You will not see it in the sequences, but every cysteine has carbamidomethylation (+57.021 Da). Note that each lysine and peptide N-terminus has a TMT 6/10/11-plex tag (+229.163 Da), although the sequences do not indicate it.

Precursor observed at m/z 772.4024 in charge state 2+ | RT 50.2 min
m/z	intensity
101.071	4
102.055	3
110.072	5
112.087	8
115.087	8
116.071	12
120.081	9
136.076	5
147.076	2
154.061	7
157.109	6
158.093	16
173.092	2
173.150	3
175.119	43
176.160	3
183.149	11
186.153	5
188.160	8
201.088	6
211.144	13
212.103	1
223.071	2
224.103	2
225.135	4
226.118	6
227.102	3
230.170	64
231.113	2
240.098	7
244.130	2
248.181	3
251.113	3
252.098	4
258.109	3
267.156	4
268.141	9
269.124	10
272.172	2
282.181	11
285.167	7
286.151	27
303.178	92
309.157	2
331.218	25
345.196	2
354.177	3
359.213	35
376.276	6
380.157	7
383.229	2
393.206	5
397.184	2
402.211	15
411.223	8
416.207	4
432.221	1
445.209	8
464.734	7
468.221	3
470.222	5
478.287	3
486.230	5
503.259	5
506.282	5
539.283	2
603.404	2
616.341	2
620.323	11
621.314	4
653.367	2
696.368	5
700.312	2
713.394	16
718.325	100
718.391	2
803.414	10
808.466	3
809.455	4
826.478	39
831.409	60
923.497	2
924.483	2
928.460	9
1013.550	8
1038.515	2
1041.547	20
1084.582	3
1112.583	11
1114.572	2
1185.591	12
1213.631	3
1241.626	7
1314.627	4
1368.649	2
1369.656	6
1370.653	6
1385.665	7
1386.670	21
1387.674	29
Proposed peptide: EFDD[-18.0106]LPLAEQR
Assignment confidence: 0.60
Lower-ranked matches: EFD[-18.0106]DLPLAEQR (0.25)
Positional isomers that this scan does not fully resolve.
Protein: Sarcoplasmic/endoplasmic reticulum calcium ATPase 1 (Atp2a1, Q8R429) | Species: Mus musculus | Measured neutral mass: 1542.790 Da
Ion assignments, taking the likeliest candidate:
175.119,y1+
303.178,y2+
432.221,y3+
503.259,y4+
616.341,y5+
713.394,y6+
826.478,y7+
923.497,y8+
1038.515,y9+
1185.591,y10+
359.213,b1+
506.282,b2+
621.314,b3+
718.325,b4+
831.409,b5+
928.460,b6+
1041.547,b7+
1112.583,b8+
1241.626,b9+
157.109,y1-H2O+
158.093,y1-NH3+
285.167,y2-H2O+
286.151,y2-NH3+
486.230,y4-NH3+
696.368,y6-NH3+
808.466,y7-H2O+
809.455,y7-NH3+
700.312,b4-H2O+
331.218,a1+
478.287,a2+
803.414,a5+
1013.550,a7+
1084.582,a8+
1213.631,a9+
173.092,int(AE-CO)
183.149,int(LP-CO)
201.088,int(AE)
211.144,int(LP)
240.098,int(EQ-H2O)
258.109,int(EQ)
282.181,int(PLA)
411.223,int(PLAE)
539.283,int(PLAEQ)
101.071,imm Q
102.055,imm E
112.087,imm R-NH3
120.081,imm F
230.170,whole tag

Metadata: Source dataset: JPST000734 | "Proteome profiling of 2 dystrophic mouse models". The sample was taken from Mus musculus. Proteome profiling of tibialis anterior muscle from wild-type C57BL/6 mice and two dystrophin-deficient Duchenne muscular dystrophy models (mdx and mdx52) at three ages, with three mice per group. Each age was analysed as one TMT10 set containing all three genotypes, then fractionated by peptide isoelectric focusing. Conditions of this sample: strain: C57BL/6 background; material: tibialis anterior muscle; health: mixed: healthy and Duchenne muscular dystrophy models; multiplexed genotypes: wild type, mdx, mdx52 (3 mice each); fraction: IEF fraction 08. The proteins underwent trypsin digestion. Fragmentation: HCD; instrument: Q Exactive.